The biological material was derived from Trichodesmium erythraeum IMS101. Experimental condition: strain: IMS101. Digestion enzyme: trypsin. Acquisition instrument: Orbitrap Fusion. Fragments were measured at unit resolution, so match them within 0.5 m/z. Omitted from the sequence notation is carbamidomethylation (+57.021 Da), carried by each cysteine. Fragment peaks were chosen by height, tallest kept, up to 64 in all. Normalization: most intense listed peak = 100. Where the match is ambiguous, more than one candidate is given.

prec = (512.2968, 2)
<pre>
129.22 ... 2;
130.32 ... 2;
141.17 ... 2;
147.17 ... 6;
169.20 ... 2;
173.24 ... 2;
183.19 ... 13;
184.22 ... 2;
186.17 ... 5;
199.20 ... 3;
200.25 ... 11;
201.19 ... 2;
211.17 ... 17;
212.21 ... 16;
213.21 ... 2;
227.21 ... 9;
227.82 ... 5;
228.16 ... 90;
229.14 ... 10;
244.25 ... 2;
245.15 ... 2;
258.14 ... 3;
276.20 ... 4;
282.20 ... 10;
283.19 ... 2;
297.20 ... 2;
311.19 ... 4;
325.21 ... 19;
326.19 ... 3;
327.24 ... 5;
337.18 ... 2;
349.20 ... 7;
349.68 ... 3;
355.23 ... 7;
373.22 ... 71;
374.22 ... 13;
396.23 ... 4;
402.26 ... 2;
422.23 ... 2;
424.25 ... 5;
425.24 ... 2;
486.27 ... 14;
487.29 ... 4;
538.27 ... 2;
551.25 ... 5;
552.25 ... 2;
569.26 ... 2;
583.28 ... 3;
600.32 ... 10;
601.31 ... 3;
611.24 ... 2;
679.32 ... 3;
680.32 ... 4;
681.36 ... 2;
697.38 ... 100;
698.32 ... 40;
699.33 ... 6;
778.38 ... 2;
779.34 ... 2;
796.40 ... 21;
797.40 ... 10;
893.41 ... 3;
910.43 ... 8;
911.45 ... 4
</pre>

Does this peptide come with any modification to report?
No, there is none to report.

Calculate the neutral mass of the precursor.
The calculation (m/z − 1.00728) × 2 returns 1022.579 Da.

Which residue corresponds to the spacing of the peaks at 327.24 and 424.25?
Taking the difference yields 97.01, in agreement with proline (P), residue mass 97.05.

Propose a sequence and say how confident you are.
LNVPNLPEK
Conf.: secure

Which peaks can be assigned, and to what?
147.17,y1
200.25,a2
211.17,b2-NH3
228.16,b2
258.14,y2-H2O
276.20,y2
327.24,b3
349.20,y6 2+
355.23,y3-H2O
373.22,y3
374.22,y3 13C
396.23,a4
424.25,b4
425.24,b4 13C
486.27,y4
487.29,y4 13C
538.27,b5
583.28,y5-NH3
600.32,y5
601.31,y5 13C
679.32,y6-H2O
680.32,y6-NH3
681.36,y6-NH3 13C
697.38,y6
698.32,y6 13C
796.40,y7
797.40,y7 13C
893.41,y8-NH3
910.43,y8
911.45,y8 13C

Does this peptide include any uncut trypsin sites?
Count: 0.